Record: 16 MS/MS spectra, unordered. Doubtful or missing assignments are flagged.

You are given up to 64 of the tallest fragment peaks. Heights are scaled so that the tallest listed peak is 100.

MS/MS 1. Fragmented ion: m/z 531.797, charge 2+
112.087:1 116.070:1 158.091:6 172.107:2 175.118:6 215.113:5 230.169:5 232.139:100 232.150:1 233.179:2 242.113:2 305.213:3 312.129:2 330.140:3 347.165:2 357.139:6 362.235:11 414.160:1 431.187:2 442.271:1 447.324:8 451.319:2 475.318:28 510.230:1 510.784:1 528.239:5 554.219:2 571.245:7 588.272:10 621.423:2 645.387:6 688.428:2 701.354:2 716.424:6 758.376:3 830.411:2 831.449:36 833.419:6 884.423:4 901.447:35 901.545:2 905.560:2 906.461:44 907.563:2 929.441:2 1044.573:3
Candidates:
- [+304.2071]-GLP[+15.9949]GADGR (75%)
Precursor neutral mass: 1061.579 Da
Interpreted peaks: 112.087 imm R-NH3 | 158.091 y1-NH3 | 175.118 y1 | 215.113 y2-NH3 | 232.139 y2 | 242.113 internal P[+15.9949]GA | 305.213 intact tag | 330.140 y3-NH3 | 347.165 y3 | 357.139 internal P[+15.9949]GAD | 362.235 b1 | 414.160 internal P[+15.9949]GADG | 447.324 a2 | 475.318 b2 | 571.245 y6-NH3 | 588.272 y6 | 645.387 b4 | 688.428 a5 | 701.354 y7 | 716.424 b5 | 831.449 b6

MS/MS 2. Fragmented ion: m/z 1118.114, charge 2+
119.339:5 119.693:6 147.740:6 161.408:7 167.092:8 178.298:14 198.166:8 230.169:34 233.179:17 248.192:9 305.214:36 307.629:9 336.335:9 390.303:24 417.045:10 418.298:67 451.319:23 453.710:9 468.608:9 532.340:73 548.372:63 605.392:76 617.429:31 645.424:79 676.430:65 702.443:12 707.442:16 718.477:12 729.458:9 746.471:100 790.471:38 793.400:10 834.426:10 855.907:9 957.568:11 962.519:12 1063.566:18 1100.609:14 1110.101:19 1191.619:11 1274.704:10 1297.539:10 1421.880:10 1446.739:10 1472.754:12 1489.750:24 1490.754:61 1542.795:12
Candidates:
- [+304.2071]-LNITPNSGATGN[+0.9840]NAGPK[+304.2071] (90%)
- [+304.2071]-LNITPNSGATGNN[+0.9840]AGPK[+304.2071] (5%)
The fragments leave the site open.
Protein: Protein NDRG1 (Ndrg1, Q62433); Residues: 372-388; Protein's organism: Mus musculus; Precursor neutral mass: 2234.213 Da
Interpreted peaks for the leading candidate: 305.214 intact tag | 390.303 a1 | 418.298 b1 | 451.319 y1 | 532.340 b2 | 548.372 y2 | 605.392 y3 | 617.429 a3 | 645.424 b3 | 676.430 y4 | 718.477 a4 | 746.471 b4 | 790.471 y5 | 957.568 b6 | 962.519 y7 | 1063.566 y8 | 1191.619 y10 | 1489.750 y13

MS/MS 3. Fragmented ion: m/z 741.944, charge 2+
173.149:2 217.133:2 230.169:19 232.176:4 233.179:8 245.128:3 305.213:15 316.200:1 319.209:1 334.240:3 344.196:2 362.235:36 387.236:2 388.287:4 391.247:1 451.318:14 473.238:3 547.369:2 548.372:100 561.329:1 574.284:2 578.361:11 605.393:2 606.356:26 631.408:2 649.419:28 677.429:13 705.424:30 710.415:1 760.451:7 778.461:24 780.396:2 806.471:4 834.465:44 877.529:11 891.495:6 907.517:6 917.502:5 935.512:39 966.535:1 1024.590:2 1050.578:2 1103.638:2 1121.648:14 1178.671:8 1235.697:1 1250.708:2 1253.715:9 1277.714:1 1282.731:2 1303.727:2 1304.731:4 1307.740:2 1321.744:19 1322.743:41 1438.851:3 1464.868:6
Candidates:
- [+304.2071]-GPFVETPK[+304.2071] (99%)
Protein: Titin (Ttn, A2ASS6); Residues: 19181-19188; Protein's organism: Mus musculus; Precursor neutral mass: 1481.873 Da
Interpreted peaks: 217.133 internal PF-CO | 245.128 internal PF | 305.213 intact tag | 334.240 a1 | 344.196 internal PFV | 362.235 b1 | 451.318 y1 | 473.238 internal PFVE | 548.372 y2 | 561.329 y7++ | 574.284 internal PFVET | 578.361 a3 | 606.356 b3 | 631.408 y3-H2O | 649.419 y3 | 677.429 a4 | 705.424 b4 | 760.451 y4-H2O | 778.461 y4 | 806.471 a5 | 834.465 b5 | 877.529 y5 | 907.517 a6 | 917.502 b6-H2O | 935.512 b6 | 1024.590 y6 | 1103.638 y7-H2O | 1121.648 y7

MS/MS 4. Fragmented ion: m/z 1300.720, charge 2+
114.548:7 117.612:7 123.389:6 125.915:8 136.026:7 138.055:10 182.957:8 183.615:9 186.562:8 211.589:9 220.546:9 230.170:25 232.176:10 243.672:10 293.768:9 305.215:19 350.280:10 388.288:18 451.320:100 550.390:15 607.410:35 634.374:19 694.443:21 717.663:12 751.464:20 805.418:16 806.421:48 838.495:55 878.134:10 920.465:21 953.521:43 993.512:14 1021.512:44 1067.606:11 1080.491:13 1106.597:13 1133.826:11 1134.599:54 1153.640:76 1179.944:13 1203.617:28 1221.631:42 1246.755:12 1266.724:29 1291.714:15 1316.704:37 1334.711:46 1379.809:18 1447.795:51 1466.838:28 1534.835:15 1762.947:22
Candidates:
- [+304.2071]-TK[+100.0160]GDNTISLISIDSGSGVK[+304.2071] (90%)
Protein: Hydroxylysine kinase (Hykk, Q5U5V2); Residues: 104-122; Protein's organism: Mus musculus; Precursor neutral mass: 2599.425 Da
Interpreted peaks: 305.215 intact tag | 451.320 y1 | 550.390 y2 | 607.410 y3 | 634.374 b2 | 694.443 y4 | 751.464 y5 | 806.421 b4 | 838.495 y6 | 920.465 b5 | 953.521 y7 | 993.512 a6 | 1021.512 b6 | 1106.597 a7 | 1134.599 b7 | 1153.640 y9 | 1203.617 b8-H2O | 1221.631 b8 | 1266.724 y10 | 1291.714 prec-H2O++ | 1316.704 b9-H2O | 1334.711 b9 | 1379.809 y11 | 1447.795 b10 | 1466.838 y12 | 1534.835 b11 | 1762.947 b13

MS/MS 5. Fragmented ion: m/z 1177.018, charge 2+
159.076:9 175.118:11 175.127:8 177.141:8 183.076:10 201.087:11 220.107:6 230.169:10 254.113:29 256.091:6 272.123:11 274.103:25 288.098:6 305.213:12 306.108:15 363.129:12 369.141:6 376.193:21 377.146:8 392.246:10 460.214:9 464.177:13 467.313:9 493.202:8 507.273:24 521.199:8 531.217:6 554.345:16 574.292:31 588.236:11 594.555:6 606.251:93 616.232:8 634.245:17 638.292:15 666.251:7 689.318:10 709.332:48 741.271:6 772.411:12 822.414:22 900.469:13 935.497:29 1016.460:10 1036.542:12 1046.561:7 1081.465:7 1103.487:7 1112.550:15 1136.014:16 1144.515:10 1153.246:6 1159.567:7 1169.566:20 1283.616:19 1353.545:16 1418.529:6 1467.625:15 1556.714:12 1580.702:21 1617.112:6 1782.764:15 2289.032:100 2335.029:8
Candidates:
- [+304.2071]-SDSDLLTC[+45.9877]SPTEDATM[+15.9949]GSR with an M+1 precursor (80%)
Precursor neutral mass: 2352.021 Da (M+1 peak)
Interpreted peaks: 175.118 y1 | 305.213 intact tag | 392.246 b1 | 507.273 b2 | 574.292 y6-CH4SO | 638.292 y6 | 689.318 y7-CH4SO | 709.332 b4 | 822.414 b5 | 935.497 b6 | 1016.460 y10-CH4SO | 1036.542 b7 | 1103.487 y11-CH4SO | 1144.515 prec-CH4SO++ | 1353.545 y13-CH4SO

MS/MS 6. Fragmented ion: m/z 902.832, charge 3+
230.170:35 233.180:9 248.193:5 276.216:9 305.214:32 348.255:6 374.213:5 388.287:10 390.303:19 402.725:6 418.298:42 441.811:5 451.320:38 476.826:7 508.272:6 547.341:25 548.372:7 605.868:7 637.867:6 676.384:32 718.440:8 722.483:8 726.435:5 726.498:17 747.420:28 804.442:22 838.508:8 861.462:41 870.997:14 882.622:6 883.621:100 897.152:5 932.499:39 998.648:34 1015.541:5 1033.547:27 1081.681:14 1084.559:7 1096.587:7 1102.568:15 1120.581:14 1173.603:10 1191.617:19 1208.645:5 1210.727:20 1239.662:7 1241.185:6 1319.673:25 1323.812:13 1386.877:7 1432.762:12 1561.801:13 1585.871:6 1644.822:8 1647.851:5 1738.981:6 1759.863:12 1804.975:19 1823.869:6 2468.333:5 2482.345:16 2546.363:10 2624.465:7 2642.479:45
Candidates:
- [+304.2071]-LEEAGGATSAQIEM[+15.9949]N[+0.9840]K[+304.2071]K[+304.2071] (99%)
Precursor neutral mass: 2705.474 Da
Interpreted peaks: 305.214 intact tag | 390.303 a1 | 418.298 b1 | 451.320 y1 | 547.341 b2 | 605.868 y5-CH4SO++ | 637.867 y5++ | 676.384 b3 | 747.420 b4 | 804.442 b5 | 861.462 b6 | 883.621 y2 | 897.152 prec-NH3+++ | 932.499 b7 | 998.648 y3 | 1015.541 b8-H2O | 1033.547 b8 | 1081.681 y4-CH4SO | 1102.568 b9-H2O | 1120.581 b9 | 1173.603 b10-H2O | 1191.617 b10 | 1210.727 y5-CH4SO | 1319.673 b11 | 1323.812 y6-CH4SO | 1432.762 b12 | 1561.801 b13 | 1759.863 b15-CH4SO | 1823.869 b15

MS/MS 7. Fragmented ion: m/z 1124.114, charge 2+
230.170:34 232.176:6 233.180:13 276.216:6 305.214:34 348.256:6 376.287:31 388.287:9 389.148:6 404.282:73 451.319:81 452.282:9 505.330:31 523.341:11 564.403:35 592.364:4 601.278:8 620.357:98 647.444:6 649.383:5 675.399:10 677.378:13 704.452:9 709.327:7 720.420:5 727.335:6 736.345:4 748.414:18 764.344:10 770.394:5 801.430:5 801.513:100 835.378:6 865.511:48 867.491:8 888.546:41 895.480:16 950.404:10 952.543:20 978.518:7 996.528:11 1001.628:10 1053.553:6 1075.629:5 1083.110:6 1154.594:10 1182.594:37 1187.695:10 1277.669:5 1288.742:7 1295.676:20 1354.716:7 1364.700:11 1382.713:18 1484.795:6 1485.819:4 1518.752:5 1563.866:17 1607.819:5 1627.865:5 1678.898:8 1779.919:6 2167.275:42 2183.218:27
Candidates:
- [+304.2071]-VTN[+0.9840]GAFTGEISP[+15.9949]GMIK[+304.2071] (75%)
- [+304.2071]-VTN[+0.9840]GAFTGEISPGM[+15.9949]IK[+304.2071] (25%)
The fragments leave the site open.
Protein: Triosephosphate isomerase (Tpi1, P17751); Residues: 70-85; Protein's organism: Mus musculus; Precursor neutral mass: 2246.213 Da
Interpreted peaks for the leading candidate: 305.214 intact tag | 376.287 a1 | 389.148 internal SP[+15.9949]GM | 404.282 b1 | 451.319 y1 | 505.330 b2 | 564.403 y2 | 592.364 a3 | 620.357 b3 | 649.383 a4 | 677.378 b4 | 720.420 a5 | 748.414 b5 | 865.511 y5 | 867.491 a6 | 895.480 b6 | 952.543 y6 | 978.518 b7-H2O | 996.528 b7 | 1053.553 b8 | 1154.594 a9 | 1182.594 b9 | 1277.669 b10-H2O | 1295.676 b10 | 1354.716 a11 | 1364.700 b11-H2O | 1382.713 b11 | 1627.865 y13

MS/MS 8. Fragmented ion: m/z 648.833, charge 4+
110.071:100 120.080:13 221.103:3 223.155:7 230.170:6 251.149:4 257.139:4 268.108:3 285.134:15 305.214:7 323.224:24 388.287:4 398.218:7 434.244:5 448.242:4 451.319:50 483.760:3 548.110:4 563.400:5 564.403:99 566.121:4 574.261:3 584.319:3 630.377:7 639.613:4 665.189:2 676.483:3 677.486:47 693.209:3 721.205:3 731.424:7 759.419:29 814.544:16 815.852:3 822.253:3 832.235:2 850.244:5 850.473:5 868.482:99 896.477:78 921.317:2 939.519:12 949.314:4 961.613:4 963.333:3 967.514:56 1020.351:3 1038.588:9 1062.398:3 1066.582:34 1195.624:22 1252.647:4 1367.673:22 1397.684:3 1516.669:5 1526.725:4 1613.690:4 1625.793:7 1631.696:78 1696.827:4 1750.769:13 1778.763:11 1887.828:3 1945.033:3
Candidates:
- [+304.2071]-Q[-17.0265]LTEHAVEGDC[+45.9877]DFHILK[+304.2071] (40%)
Precursor neutral mass: 2591.303 Da
Interpreted peaks: 110.071 imm H | 120.080 imm F | 223.155 internal HI-CO | 251.149 internal HI | 257.139 internal FH-CO | 285.134 internal FH | 305.214 intact tag | 398.218 internal FHI | 451.319 y1 | 564.403 y2 | 630.377 b3 | 677.486 y3 | 731.424 a4 | 759.419 b4 | 814.544 y4 | 868.482 a5 | 896.477 b5 | 939.519 a6 | 961.613 y5 | 967.514 b6 | 1038.588 a7 | 1066.582 b7 | 1195.624 b8 | 1252.647 b9 | 1367.673 b10 | 1397.684 y9 | 1516.669 b11 | 1526.725 y10 | 1613.690 b12-H2O | 1625.793 y11 | 1631.696 b12 | 1696.827 y12 | 1750.769 a13 | 1778.763 b13

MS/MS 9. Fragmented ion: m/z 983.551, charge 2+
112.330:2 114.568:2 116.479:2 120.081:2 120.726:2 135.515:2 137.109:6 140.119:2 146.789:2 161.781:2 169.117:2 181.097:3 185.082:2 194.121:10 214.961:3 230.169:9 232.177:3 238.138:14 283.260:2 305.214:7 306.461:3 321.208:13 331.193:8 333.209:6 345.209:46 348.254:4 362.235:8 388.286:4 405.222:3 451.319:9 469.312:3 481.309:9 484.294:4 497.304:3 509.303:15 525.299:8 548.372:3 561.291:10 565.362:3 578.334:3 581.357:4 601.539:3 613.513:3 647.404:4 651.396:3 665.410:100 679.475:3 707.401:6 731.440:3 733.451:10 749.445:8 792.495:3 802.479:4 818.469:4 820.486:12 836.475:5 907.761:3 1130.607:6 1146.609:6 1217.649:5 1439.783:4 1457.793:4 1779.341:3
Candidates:
- [+304.2071]-GFPTIYFSP[+15.9949]ANK[+304.2071] (70%)
Precursor neutral mass: 1965.087 Da
Interpreted peaks: 120.081 imm F | 305.214 intact tag | 362.235 b1 | 451.319 y1 | 481.309 a2 | 509.303 b2 | 565.362 y2 | 707.401 b4 | 731.440 y4-H2O | 749.445 y4 | 792.495 a5 | 802.479 b5-H2O | 818.469 y5-H2O | 820.486 b5 | 836.475 y5 | 1130.607 b7 | 1146.609 y7 | 1217.649 b8 | 1439.783 y10-H2O | 1457.793 y10

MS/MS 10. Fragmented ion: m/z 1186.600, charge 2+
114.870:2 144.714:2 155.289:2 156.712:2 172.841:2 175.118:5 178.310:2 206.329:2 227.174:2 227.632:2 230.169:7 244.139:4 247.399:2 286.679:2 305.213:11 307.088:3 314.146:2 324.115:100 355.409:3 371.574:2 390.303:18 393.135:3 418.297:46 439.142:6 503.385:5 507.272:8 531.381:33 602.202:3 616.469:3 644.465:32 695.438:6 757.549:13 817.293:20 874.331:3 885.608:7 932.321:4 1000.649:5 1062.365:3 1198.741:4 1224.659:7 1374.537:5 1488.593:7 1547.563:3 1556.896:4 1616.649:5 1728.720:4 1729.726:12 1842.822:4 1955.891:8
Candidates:
- [+304.2071]-ILIIQNAQLEDAGSYN[+0.9840]C[+45.9877]R (90%)
Protein: Titin (Ttn, A2ASS6); Residues: 14307-14324; Protein's organism: Mus musculus; Precursor neutral mass: 2371.185 Da
Interpreted peaks: 175.118 y1 | 227.174 internal LI | 305.213 intact tag | 307.088 y2-NH3 | 314.146 internal QNA | 324.115 y2 | 390.303 a1 | 418.297 b1 | 439.142 y3 | 503.385 a2 | 531.381 b2 | 602.202 y4 | 616.469 a3 | 644.465 b3 | 757.549 b4 | 817.293 y7 | 885.608 b5 | 932.321 y8 | 1198.741 b8 | 1728.720 y15

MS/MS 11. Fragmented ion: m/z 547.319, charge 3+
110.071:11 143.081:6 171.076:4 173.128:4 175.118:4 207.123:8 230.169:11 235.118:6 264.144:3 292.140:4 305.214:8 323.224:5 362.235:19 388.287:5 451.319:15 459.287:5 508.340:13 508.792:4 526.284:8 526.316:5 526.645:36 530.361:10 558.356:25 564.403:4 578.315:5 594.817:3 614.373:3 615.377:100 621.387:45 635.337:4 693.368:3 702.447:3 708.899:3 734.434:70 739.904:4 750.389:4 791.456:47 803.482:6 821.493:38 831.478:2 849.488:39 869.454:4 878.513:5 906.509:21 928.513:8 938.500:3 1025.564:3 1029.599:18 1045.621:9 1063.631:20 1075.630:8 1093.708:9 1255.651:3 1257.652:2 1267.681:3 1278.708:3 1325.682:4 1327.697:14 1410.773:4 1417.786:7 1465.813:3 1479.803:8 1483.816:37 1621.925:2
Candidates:
- [+304.2071]-GPVGPHGP[+15.9949]P[+15.9949]GK[+304.2071] (90%)
Protein: Collagen alpha-1(III) chain (Col3a1, P08121); Residues: 1139-1149; Protein's organism: Mus musculus; Precursor neutral mass: 1638.935 Da
Interpreted peaks: 110.071 imm H | 143.081 internal GP[+15.9949]-CO | 171.076 internal GP[+15.9949] | 207.123 internal PH-CO | 235.118 internal PH | 292.140 internal GPH | 305.214 intact tag | 362.235 b1 | 451.319 y1 | 459.287 b2 | 508.340 y2 | 530.361 a3 | 558.356 b3 | 615.377 b4 | 621.387 y3 | 734.434 y4 | 791.456 y5 | 821.493 a6 | 831.478 b6-H2O | 849.488 b6 | 878.513 a7 | 906.509 b7 | 928.513 y6 | 1025.564 y7 | 1278.708 y10

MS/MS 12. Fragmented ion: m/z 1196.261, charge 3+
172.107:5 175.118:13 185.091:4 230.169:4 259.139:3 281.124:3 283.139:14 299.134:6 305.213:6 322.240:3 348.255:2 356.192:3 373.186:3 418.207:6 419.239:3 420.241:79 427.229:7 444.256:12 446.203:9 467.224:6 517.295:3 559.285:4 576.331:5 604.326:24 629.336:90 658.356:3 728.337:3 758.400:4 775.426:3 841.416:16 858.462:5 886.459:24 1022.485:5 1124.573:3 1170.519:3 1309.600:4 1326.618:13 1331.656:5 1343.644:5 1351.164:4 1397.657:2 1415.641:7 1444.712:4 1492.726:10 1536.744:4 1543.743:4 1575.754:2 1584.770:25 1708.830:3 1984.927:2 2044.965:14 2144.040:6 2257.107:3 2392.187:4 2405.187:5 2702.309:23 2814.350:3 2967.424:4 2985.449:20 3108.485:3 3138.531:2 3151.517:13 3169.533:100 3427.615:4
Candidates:
- [+304.2071]-DPSPGQPSNFIVPFQEQAW[+31.9898]QRPDGQPATR (40%)
Precursor neutral mass: 3585.761 Da
Interpreted peaks: 175.118 y1 | 185.091 internal PS | 259.139 y2-NH3 | 281.124 internal PSN-H2O | 283.139 internal PGQ | 299.134 internal PSN | 305.213 intact tag | 373.186 internal PFQ | 420.241 b1 | 427.229 y4-NH3 | 444.256 y4 | 446.203 internal PSNF | 467.224 internal PSPGQ | 517.295 b2 | 559.285 internal PSNFI | 576.331 a3 | 604.326 b3 | 629.336 y6 | 658.356 internal PSNFIV | 758.400 b5 | 841.416 y8 | 858.462 a6 | 886.459 b6 | 1022.485 y17++ | 1326.618 y11-NH3 | 1331.656 b10 | 1343.644 y11 | 1351.164 y23++ | 1397.657 y12-NH3 | 1575.754 y28-NH3++

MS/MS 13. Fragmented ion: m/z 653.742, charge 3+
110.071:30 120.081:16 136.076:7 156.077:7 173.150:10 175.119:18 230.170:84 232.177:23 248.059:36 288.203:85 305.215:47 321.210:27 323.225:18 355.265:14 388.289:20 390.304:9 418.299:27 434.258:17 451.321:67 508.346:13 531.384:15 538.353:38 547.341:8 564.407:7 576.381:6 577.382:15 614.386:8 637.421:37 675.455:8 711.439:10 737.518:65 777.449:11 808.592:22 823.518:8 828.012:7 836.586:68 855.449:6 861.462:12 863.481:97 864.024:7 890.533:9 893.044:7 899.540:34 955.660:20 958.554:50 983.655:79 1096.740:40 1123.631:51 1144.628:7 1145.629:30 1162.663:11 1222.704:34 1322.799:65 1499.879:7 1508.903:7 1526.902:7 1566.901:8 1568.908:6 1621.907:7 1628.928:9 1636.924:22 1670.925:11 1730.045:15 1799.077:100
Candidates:
- [+304.2071]-K[+304.2071]VFIED[-18.0106]VSK[+304.2071] (45%)
- [+304.2071]-K[+304.2071]VFIE[-18.0106]DVSK[+304.2071] (45%)
The fragments leave the site open.
Protein: Argininosuccinate synthase (Ass1, P16460); Residues: 58-66; Protein's organism: Mus musculus; Precursor neutral mass: 1958.204 Da
Interpreted peaks for the leading candidate: 120.081 imm F | 305.215 intact tag | 451.321 y1 | 538.353 y2 | 637.421 y3 | 711.439 b7++ | 737.518 b1 | 808.592 a2 | 836.586 b2 | 863.481 y5 | 955.660 a3 | 958.554 y6-H2O | 983.655 b3 | 1096.740 b4 | 1123.631 y7 | 1222.704 y8 | 1322.799 b6 | 1508.903 b8

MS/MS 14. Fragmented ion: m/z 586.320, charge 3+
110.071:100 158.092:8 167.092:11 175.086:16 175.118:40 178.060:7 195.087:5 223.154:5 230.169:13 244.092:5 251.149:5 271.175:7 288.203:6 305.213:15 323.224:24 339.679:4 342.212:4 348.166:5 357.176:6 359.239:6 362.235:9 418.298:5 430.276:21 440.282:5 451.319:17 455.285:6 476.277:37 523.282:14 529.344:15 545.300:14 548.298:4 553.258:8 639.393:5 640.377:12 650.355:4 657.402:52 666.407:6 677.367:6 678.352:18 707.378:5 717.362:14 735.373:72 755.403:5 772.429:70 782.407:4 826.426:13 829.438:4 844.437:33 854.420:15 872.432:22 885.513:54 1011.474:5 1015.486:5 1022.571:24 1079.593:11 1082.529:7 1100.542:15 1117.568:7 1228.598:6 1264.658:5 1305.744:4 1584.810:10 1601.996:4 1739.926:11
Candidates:
- [+304.2071]-GNW[+15.9949]GHLDQVAALR (90%)
Protein: Carboxylesterase 1D (Ces1d, Q8VCT4); Residues: 187-199; Protein's organism: Mus musculus; Precursor neutral mass: 1755.938 Da
Interpreted peaks: 110.071 imm H | 158.092 y1-NH3 | 167.092 internal GH-CO | 175.118 y1 | 195.087 internal GH | 223.154 internal HL-CO | 244.092 internal DQ | 251.149 internal HL | 271.175 y2-NH3 | 288.203 y2 | 305.213 intact tag | 342.212 y3-NH3 | 357.176 internal LDQ | 359.239 y3 | 362.235 b1 | 430.276 y4 | 476.277 b2 | 529.344 y5 | 640.377 y6-NH3 | 650.355 a3 | 657.402 y6 | 678.352 b3 | 707.378 a4 | 717.362 b4-H2O | 735.373 b4 | 755.403 y7-NH3 | 772.429 y7 | 844.437 a5 | 854.420 b5-H2O | 872.432 b5 | 885.513 y8 | 1022.571 y9 | 1079.593 y10 | 1082.529 b7-H2O | 1100.542 b7 | 1228.598 b8

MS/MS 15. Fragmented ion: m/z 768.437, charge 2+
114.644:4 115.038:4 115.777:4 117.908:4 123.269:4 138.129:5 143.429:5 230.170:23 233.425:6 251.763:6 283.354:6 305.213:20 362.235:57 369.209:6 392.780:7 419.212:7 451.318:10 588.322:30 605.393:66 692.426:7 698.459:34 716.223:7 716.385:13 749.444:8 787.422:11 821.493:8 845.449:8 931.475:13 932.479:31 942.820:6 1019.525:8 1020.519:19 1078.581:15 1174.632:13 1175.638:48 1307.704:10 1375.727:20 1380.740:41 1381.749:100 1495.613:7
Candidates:
- [+304.2071]-GPP[+15.9949]GSAGSPGK[+304.2071] (70%)
Precursor neutral mass: 1534.859 Da
Interpreted peaks: 305.213 intact tag | 362.235 b1 | 451.318 y1 | 605.393 y3 | 692.426 y4 | 716.385 b5 | 749.444 y5 | 787.422 b6 | 931.475 b8 | 1174.632 y10

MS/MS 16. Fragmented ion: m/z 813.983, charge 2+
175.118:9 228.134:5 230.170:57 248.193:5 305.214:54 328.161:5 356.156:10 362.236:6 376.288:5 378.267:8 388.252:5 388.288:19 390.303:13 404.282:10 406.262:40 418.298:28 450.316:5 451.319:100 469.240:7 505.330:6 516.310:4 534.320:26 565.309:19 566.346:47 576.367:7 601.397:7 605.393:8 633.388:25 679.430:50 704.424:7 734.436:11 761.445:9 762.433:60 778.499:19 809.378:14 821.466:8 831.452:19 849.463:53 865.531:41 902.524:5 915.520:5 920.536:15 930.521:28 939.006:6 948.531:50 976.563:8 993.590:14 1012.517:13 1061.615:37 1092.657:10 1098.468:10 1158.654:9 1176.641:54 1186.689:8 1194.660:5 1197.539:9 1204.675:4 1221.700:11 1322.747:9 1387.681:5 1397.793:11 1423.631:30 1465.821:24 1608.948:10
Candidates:
- [+304.2071]-TQVQ[+0.9840]SVIDK[+304.2071] (98%)
Protein: Apolipoprotein A-I (Apoa1, Q00623); Residues: 248-256; Protein's organism: Mus musculus; Precursor neutral mass: 1625.951 Da
Interpreted peaks: 228.134 internal QV | 305.214 intact tag | 378.267 a1 | 406.262 b1 | 451.319 y1 | 516.310 b2-H2O | 534.320 b2 | 566.346 y2 | 605.393 a3 | 633.388 b3 | 679.430 y3 | 734.436 a4 | 762.433 b4 | 778.499 y4 | 821.466 a5 | 831.452 b5-H2O | 849.463 b5 | 865.531 y5 | 920.536 a6 | 930.521 b6-H2O | 948.531 b6 | 976.563 y6-H2O | 1061.615 b7 | 1176.641 b8 | 1204.675 y8-NH3 | 1221.700 y8

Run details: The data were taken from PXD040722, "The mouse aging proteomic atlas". Sampled organism(s): Mus musculus. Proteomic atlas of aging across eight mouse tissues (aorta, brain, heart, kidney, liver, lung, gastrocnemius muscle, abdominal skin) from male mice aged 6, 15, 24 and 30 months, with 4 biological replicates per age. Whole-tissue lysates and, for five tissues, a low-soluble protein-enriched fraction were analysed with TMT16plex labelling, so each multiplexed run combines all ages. The proteins had been digested by trypsin. The instrument was Orbitrap Fusion Lumos.